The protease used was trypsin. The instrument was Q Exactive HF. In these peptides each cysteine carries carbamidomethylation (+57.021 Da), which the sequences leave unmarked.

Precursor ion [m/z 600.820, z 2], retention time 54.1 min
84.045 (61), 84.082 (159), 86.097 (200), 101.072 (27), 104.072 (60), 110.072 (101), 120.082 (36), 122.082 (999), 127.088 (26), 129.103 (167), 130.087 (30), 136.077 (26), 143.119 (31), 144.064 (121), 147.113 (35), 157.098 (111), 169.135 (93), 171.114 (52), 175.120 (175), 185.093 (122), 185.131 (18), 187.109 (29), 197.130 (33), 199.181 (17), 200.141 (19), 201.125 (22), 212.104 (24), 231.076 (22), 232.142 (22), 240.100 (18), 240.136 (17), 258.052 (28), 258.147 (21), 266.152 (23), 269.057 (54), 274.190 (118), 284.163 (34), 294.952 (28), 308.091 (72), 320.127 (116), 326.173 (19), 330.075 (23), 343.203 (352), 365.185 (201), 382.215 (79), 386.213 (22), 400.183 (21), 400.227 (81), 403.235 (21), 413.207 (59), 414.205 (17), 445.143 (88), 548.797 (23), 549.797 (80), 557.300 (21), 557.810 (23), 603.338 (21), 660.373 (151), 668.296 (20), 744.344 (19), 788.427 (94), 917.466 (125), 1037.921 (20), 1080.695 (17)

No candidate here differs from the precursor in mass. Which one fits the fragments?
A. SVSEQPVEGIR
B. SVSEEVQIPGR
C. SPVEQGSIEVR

Choice C, SPVEQGSIEVR.

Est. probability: 0.99
Explained peaks:
ion	m/z
Imm-E-H2O	84.045
Imm-L/I	86.097
Imm-Q	101.072
a2	157.098
y1	175.120
b2	185.093
int(GSI-H2O)	240.136
int(GSI)	258.147
b3-H2O	266.152
y2	274.190
b3	284.163
int(PVE)	326.173
y3	403.235
b4	413.207
int(VEQG)	414.205
y10-NH3++	548.797
y10++	557.300
y6	660.373
b7-NH3	668.296
y7	788.427
y8	917.466